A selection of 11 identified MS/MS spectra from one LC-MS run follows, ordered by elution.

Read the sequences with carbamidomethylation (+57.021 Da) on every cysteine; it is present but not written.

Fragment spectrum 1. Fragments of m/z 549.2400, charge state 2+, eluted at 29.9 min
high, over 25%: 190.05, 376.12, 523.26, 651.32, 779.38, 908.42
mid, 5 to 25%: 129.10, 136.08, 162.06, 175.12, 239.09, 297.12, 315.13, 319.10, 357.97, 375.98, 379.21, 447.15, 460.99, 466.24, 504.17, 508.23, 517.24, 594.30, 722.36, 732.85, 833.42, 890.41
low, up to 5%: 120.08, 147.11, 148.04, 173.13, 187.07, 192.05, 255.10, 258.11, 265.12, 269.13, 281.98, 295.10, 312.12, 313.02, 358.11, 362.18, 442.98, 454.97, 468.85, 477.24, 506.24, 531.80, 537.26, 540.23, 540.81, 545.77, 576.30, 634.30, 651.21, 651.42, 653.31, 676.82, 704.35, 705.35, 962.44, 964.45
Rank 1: (ac)-M(ox)EGAGAGSGFR, probability 99%
Error: +4.3 ppm | Organism: Homo sapiens
Annotated peaks: 175.12 y1, 379.21 y3, 466.24 y4, 523.26 y5, 594.30 y6, 651.32 y7, 722.36 y8, 779.38 y9, 908.42 y10, 190.05 b1, 319.10 b2, 376.12 b3, 447.15 b4, 504.17 b5, 362.18 y3-NH3, 506.24 y5-NH3, 634.30 y7-NH3, 890.41 y10-H2O, 255.10 b2-CH4SO, 312.12 b3-CH4SO, 358.11 b3-H2O, 162.06 a1, 517.24 prec-CH4SO++, 540.23 prec-H2O++, 187.07 int. EG, 258.11 int. EGA, 315.13 int. EGAG, 120.08 F immonium

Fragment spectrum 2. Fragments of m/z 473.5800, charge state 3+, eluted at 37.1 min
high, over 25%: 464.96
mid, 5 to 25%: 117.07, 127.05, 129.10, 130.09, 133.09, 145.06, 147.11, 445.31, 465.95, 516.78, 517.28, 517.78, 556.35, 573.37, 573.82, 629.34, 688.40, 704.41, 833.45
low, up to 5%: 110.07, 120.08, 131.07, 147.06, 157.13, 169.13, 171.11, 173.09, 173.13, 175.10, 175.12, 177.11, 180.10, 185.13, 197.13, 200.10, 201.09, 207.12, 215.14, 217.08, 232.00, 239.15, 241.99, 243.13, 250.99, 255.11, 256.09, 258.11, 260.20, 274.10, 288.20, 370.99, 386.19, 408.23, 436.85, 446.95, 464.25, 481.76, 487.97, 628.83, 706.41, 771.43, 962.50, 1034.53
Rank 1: GSQLAQ(deam)EMQGKIK, probability 95%
Error: -3.8 ppm | Organism: Homo sapiens
Annotated peaks: 147.11 y1, 260.20 y2, 445.31 y4, 573.37 y5, 704.41 y6, 833.45 y7, 962.50 y8, 481.76 y8++, 517.28 y9++, 573.82 y10++, 145.06 b2, 129.10 y1-H2O, 130.09 y1-NH3, 556.35 y5-NH3, 408.23 y7-H2O++, 628.83 y11-H2O++, 629.34 y11-NH3++, 127.05 b2-H2O, 255.11 b3-H2O, 256.09 b3-NH3, 117.07 a2, 517.78 y9++ M+1

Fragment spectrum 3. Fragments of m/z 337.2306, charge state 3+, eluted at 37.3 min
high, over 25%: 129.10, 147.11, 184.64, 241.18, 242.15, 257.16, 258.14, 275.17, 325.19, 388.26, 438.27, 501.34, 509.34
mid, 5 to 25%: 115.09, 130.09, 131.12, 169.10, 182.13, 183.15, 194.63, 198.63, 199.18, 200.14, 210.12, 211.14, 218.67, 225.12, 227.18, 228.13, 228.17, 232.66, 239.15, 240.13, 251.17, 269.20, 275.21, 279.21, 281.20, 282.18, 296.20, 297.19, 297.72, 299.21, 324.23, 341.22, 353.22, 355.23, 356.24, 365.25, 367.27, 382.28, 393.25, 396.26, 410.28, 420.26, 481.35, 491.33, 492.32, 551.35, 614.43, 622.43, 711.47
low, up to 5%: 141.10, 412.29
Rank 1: VKAPLLLQK, probability 99%
Error: +0.4 ppm | Organism: Homo sapiens
Annotated peaks: 147.11 y1, 275.17 y2, 388.26 y3, 194.63 y3++, 501.34 y4, 251.17 y4++, 614.43 y5, 711.47 y6, 356.24 y6++, 228.17 b2, 299.21 b3, 396.26 b4, 198.63 b4++, 509.34 b5, 622.43 b6, 129.10 y1-H2O, 130.09 y1-NH3, 257.16 y2-H2O, 258.14 y2-NH3, 211.14 b2-NH3, 281.20 b3-H2O, 282.18 b3-NH3, 141.10 b3-H2O++, 491.33 b5-H2O, 492.32 b5-NH3, 481.35 a5, 169.10 int. AP, 199.18 int. LL-CO, 200.14 int. KA, 227.18 int. LL, 242.15 int. LQ, 297.19 int. KAP, 324.23 int. PLL, 355.23 int. LLQ, 410.28 int. KAPL

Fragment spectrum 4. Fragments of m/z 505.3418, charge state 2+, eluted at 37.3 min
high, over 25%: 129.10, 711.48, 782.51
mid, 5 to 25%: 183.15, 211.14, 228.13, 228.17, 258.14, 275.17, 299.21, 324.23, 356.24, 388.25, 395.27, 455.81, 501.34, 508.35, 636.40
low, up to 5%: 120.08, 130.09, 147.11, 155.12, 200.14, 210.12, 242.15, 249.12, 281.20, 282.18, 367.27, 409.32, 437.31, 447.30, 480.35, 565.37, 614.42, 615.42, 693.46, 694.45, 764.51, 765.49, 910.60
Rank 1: VKAPLLLQK, probability 99%
Error: -0.5 ppm | Organism: Homo sapiens
Annotated peaks: 147.11 y1, 275.17 y2, 388.25 y3, 501.34 y4, 614.42 y5, 711.48 y6, 356.24 y6++, 782.51 y7, 910.60 y8, 455.81 y8++, 228.17 b2, 299.21 b3, 129.10 y1-H2O, 130.09 y1-NH3, 258.14 y2-NH3, 694.45 y6-NH3, 765.49 y7-NH3, 447.30 y8-NH3++, 211.14 b2-NH3, 281.20 b3-H2O, 282.18 b3-NH3, 200.14 int. KA, 242.15 int. LQ, 324.23 int. PLL, 395.27 int. APLL, 437.31 int. PLLL, 565.37 int. PLLLQ

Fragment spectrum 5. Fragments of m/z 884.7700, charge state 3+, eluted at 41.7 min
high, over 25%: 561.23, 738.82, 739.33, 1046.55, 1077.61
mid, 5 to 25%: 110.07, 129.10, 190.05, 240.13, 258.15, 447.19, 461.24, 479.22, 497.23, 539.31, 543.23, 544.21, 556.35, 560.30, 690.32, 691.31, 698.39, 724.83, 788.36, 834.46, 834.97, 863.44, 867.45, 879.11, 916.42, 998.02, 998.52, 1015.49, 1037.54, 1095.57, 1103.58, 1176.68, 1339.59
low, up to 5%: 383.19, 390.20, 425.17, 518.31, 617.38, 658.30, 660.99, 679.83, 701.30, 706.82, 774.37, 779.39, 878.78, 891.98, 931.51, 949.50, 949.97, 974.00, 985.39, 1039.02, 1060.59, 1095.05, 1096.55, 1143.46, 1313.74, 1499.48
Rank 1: (ac)-M(ox)EKNPPDDTGPVHVPLGHIVANEK, probability 90%
Error: -5.0 ppm | Organism: Homo sapiens
Annotated peaks: 390.20 y3, 461.24 y4, 560.30 y5, 1077.61 y10, 539.31 y10++, 1176.68 y11, 1313.74 y12, 834.46 y16++, 891.98 y17++, 949.50 y18++, 998.02 y19++, 1046.55 y20++, 1103.58 y21++, 190.05 b1, 447.19 b3, 561.23 b4, 985.39 b8, 1143.46 b10, 1339.59 b12, 738.82 b13++, 788.36 b14++, 1096.55 b20++, 129.10 y1-H2O, 258.15 y2-H2O, 1060.59 y10-NH3, 698.39 y13-NH3++, 1037.54 y20-H2O++, 1095.05 y21-NH3++, 383.19 b3-CH4SO, 497.23 b4-CH4SO, 543.23 b4-H2O, 544.21 b4-NH3, 863.44 prec-CH4SO+++, 878.78 prec-H2O+++, 879.11 prec-NH3+++, 425.17 int. PPDD, 518.31 int. PLGHI, 617.38 int. PLGHIV, 110.07 H immonium, 739.33 b13++ M+1, 834.97 y16++ M+1, 998.52 y19++ M+1

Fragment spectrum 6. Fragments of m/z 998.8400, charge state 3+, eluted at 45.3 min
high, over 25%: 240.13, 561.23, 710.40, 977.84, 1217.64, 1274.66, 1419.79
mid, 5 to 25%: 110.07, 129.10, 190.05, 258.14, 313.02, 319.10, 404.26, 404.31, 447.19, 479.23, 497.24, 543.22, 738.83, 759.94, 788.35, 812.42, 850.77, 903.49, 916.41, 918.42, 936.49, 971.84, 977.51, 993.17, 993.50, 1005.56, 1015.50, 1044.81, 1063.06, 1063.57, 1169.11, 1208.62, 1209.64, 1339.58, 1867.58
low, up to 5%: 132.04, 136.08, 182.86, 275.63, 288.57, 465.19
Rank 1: (ac)-M(ox)EKNPPDDTGPVHVPLGHIVANEKWR, probability 90%
Error: +5.5 ppm | Organism: Homo sapiens
Annotated peaks: 1209.64 y10, 1419.79 y12, 710.40 y12++, 759.94 y13++, 1005.56 y18++, 1063.06 y19++, 1169.11 y21++, 1217.64 y22++, 1274.66 y23++, 190.05 b1, 319.10 b2, 447.19 b3, 561.23 b4, 1339.58 b12, 738.83 b13++, 788.35 b14++, 1208.62 y22-H2O++, 497.24 b4-CH4SO, 543.22 b4-H2O, 977.51 prec-CH4SO+++, 993.17 prec-NH3+++, 240.13 int. EK-H2O, 258.14 int. EK, 110.07 H immonium, 977.84 prec-CH4SO+++ M+1

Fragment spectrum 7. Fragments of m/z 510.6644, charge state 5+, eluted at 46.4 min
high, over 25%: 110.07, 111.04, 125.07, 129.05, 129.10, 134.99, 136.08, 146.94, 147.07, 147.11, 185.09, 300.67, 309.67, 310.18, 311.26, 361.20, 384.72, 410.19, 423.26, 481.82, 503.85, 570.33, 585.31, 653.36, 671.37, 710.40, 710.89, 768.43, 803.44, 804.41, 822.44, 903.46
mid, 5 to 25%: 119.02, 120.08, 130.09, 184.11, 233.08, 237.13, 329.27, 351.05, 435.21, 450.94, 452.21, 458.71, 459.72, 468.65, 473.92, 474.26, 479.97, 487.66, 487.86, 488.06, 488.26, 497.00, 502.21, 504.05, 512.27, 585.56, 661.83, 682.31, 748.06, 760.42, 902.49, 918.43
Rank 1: NPPDDTGPVHVPLGHIVAN(deam)EKWR, probability 85%; or something else, probability 15%
Error: +1.3 ppm | Organism: Homo sapiens
Annotated peaks: 361.20 y2, 309.67 y4++, 804.41 y6, 903.46 y7, 710.89 y12++, 474.26 y12+++, 760.42 y13++, 487.86 y22^5, 300.67 y4-H2O++, 653.36 y11-H2O++, 661.83 b13-NH3++, 184.11 a2, 110.07 H immonium, 488.06 y22^5 M+1, 488.26 y22^5 M+2

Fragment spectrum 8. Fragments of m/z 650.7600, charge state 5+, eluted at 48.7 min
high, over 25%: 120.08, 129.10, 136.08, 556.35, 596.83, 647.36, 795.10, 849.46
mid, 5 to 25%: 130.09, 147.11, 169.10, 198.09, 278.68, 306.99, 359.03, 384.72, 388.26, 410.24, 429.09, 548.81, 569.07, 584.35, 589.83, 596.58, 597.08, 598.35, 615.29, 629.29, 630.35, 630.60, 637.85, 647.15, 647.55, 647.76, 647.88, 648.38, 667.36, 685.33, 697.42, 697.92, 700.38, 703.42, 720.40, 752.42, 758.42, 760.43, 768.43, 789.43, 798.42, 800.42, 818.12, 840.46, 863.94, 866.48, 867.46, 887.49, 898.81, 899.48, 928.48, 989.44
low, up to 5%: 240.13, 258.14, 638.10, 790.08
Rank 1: VRNSNNLKGIVVVEKTRMSEQYFPALQK via the M+1 peak, probability 90%
Organism: Homo sapiens
Annotated peaks: 147.11 y1, 388.26 y3, 556.35 y5, 278.68 y5++, 703.42 y6, 866.48 y7, 863.94 y14++, 928.48 y15++, 685.33 b6, 798.42 b7, 548.81 b10++, 598.35 b11++, 647.88 b12++, 697.42 b13++, 752.42 b20+++, 795.10 b21+++, 849.46 b22+++, 129.10 y1-H2O, 130.09 y1-NH3, 258.14 y2-NH3, 120.08 b2-NH3++, 589.83 b11-NH3++, 647.15 prec-NH3^5, 169.10 int. PA, 410.24 int. PALQ, 136.08 Y immonium, 647.36 prec-NH3^5 M+1, 647.55 prec-NH3^5 M+2, 647.76 prec-NH3^5 M+3, 648.38 b12++ M+1, 697.92 b13++ M+1

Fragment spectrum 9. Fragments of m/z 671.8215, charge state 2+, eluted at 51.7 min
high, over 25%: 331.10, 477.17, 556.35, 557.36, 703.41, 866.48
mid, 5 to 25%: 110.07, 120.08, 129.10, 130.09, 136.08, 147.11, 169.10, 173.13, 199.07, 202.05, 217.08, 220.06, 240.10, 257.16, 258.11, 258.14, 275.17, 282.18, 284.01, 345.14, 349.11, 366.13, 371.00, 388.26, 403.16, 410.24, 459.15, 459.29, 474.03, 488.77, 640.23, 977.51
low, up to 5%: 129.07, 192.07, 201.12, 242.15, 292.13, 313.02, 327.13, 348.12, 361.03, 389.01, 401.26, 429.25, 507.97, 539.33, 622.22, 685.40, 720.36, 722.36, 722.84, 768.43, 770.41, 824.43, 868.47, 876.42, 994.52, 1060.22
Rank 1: MSEQ(deam)YFPALQK, probability 98%
Error: +0.7 ppm | Organism: Homo sapiens
Annotated peaks: 147.11 y1, 275.17 y2, 388.26 y3, 459.29 y4, 556.35 y5, 703.41 y6, 866.48 y7, 348.12 b3, 477.17 b4, 640.23 b5, 129.10 y1-H2O, 130.09 y1-NH3, 257.16 y2-H2O, 258.14 y2-NH3, 459.15 b4-H2O, 622.22 b5-H2O, 169.10 int. PA, 199.07 int. SE-H2O, 217.08 int. SE, 242.15 int. LQ, 282.18 int. PAL, 410.24 int. PALQ, 429.25 int. FPAL, 120.08 F immonium, 136.08 Y immonium

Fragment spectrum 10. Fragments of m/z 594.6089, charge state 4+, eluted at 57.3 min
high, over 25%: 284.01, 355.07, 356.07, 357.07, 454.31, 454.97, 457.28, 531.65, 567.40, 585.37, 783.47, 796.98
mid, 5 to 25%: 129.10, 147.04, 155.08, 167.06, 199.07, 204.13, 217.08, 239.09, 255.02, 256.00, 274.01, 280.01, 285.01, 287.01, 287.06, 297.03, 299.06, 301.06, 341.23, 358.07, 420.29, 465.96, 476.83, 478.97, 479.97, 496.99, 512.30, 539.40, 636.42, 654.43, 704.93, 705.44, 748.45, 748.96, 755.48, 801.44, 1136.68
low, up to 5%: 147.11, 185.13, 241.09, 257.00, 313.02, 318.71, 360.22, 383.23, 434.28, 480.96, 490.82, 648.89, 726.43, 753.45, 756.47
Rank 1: RALLLSEPSLLRTVQQIPGVGK, probability 99%
Error: +0.2 ppm | Organism: Homo sapiens
Annotated peaks: 147.11 y1, 204.13 y2, 360.22 y4, 457.28 y5, 704.93 y13++, 748.45 y14++, 796.98 y15++, 531.65 y15+++, 341.23 b3, 454.31 b4, 567.40 b5, 654.43 b6, 783.47 b7, 129.10 y1-H2O, 636.42 b6-H2O, 318.71 b6-H2O++, 383.23 b7-H2O++, 539.40 a5, 755.48 a7, 705.44 y13++ M+1, 748.96 y14++ M+1

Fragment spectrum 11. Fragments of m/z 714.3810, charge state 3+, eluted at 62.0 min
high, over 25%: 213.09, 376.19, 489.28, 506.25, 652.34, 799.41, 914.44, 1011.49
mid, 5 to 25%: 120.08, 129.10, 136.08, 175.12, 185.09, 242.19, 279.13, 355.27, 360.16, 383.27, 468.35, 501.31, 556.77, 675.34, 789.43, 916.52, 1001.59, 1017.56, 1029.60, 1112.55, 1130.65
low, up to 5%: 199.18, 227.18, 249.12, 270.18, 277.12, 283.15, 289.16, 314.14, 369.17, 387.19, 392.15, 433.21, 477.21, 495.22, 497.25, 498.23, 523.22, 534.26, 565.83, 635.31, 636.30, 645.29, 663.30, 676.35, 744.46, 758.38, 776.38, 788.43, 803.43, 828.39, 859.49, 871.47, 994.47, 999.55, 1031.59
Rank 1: IKLIFEDGLTPDFYLSNR, probability 99%
Error: +0.3 ppm | Organism: Homo sapiens
Annotated peaks: 175.12 y1, 289.16 y2, 376.19 y3, 489.28 y4, 652.34 y5, 799.41 y6, 914.44 y7, 1011.49 y8, 506.25 y8++, 556.77 y9++, 242.19 b2, 355.27 b3, 468.35 b4, 744.46 b6, 859.49 b7, 916.52 b8, 1029.60 b9, 1130.65 b10, 565.83 b10++, 635.31 y5-NH3, 994.47 y8-NH3, 497.25 y8-H2O++, 828.39 y14-H2O++, 185.09 int. PD-CO, 199.18 int. LI-CO, 213.09 int. PD, 227.18 int. LI, 249.12 int. FE-CO, 277.12 int. FE, 314.14 int. TPD, 360.16 int. PDF, 387.19 int. DGLT, 392.15 int. FED, 523.22 int. PDFY, 636.30 int. PDFYL, 120.08 F immonium, 136.08 Y immonium

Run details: Sample species: Homo sapiens. The proteins had been digested by trypsin. Fragmentation = HCD.